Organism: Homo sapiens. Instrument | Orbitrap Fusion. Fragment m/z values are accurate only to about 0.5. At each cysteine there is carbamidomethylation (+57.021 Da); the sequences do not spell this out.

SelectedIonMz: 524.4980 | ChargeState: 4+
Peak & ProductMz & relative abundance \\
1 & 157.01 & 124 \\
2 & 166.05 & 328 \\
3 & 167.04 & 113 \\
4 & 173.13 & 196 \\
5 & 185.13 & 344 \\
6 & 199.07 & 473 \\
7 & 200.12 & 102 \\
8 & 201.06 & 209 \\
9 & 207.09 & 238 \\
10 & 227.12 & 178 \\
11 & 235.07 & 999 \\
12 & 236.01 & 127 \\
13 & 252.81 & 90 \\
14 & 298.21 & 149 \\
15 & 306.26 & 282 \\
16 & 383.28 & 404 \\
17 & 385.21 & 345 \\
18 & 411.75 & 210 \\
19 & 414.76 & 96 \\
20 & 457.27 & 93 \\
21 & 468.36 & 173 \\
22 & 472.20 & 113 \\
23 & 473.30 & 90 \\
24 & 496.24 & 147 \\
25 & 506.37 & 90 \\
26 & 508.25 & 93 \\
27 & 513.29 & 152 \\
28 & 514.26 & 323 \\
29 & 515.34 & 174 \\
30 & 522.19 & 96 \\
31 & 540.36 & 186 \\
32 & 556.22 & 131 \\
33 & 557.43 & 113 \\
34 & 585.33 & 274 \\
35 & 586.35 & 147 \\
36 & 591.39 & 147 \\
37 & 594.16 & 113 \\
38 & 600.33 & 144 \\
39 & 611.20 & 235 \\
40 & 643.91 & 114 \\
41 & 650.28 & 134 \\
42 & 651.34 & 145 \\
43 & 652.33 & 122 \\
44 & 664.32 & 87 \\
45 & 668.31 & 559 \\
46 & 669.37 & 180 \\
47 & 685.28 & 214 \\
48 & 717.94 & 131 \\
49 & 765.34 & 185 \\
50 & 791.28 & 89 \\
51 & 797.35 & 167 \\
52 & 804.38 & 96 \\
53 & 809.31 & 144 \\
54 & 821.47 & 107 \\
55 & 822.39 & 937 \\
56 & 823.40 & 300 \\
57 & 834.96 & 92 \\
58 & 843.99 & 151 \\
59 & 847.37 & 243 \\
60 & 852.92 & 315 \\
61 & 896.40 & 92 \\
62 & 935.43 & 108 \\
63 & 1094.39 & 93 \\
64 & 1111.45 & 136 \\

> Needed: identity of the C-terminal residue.
Arginine, R.

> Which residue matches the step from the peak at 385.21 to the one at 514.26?
The gap amounts to 129.05; the matching residue is glutamate (E) at residue mass 129.04.

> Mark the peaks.
y1 +R(+10.01) at 185.13, y2 +L at 298.21, y3 +S at 385.21, y4 +E at 514.26, y5 +P at 611.20, y5++ at 306.26, y6 +G at 668.31, y7 +E at 797.35, y8 +V at 896.40, y10 +SQ at 1111.45, y10++ at 556.22, y14++ at 804.38, y15++ +P at 852.92, b2 +GV at 157.01, b8 at 847.37, b11++ +HSQ at 600.33, b15++ at 791.28, y4-H2O at 496.24, y6-NH3 at 651.34, b11-H2O++ at 591.39, y6-H2O or b12++ at 650.28, y6 M+1 at 669.37

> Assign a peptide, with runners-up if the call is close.
1. GVPHPEDDHSQVEGPESLR(+10.01) | 0.99

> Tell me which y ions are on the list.
y1, y2, y3, y4, y5, y6, y7, y8, y10, y14 and y15.